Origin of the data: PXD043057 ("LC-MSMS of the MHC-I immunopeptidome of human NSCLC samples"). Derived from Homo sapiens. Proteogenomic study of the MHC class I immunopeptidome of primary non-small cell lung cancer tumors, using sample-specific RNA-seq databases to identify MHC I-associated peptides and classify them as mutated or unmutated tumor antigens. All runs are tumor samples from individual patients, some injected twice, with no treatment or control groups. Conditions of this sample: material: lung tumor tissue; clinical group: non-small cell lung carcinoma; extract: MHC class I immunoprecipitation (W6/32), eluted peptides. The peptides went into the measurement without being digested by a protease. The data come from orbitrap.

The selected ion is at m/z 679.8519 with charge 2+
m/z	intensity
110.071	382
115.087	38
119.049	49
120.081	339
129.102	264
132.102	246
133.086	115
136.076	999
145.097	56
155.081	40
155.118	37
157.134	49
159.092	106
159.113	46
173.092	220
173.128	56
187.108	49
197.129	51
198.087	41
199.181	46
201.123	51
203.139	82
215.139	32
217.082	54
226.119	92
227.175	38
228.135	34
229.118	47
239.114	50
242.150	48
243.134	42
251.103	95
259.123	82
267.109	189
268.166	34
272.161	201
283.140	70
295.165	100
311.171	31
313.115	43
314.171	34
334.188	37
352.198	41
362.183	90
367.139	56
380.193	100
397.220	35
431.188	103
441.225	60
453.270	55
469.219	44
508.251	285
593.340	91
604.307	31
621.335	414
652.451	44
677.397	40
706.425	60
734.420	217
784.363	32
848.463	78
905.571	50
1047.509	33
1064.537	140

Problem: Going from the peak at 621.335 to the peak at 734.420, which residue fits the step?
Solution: They sit 113.085 apart, and that matches leucine or isoleucine (L/I) (residue mass 113.084).

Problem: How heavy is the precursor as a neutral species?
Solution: From (m/z − 1.00728) × 2 we get 1357.689 Da.

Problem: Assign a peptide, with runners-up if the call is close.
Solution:
* HELQLLNTDYL | 0.99

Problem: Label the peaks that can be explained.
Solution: 132.102 y1, 295.165 y2, 267.109 b2, 380.193 b3, 508.251 b4, 621.335 b5, 311.171 b5++, 734.420 b6, 848.463 b7, 1064.537 b9, 362.183 b3-H2O, 604.307 b5-NH3, 1047.509 b9-NH3, 239.114 a2, 352.198 a3, 593.340 a5, 706.425 a6, 199.181 internal LL-CO, 215.139 internal EL-CO, 217.082 internal TD, 227.175 internal LL, 228.135 internal LN, 242.150 internal LQ, 243.134 internal EL, 110.071 immonium H, 136.076 immonium Y

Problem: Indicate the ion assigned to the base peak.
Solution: m/z: 136.076 | Ion: immonium Y | Description: the immonium ion of tyrosine

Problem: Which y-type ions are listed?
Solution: y1 and y2.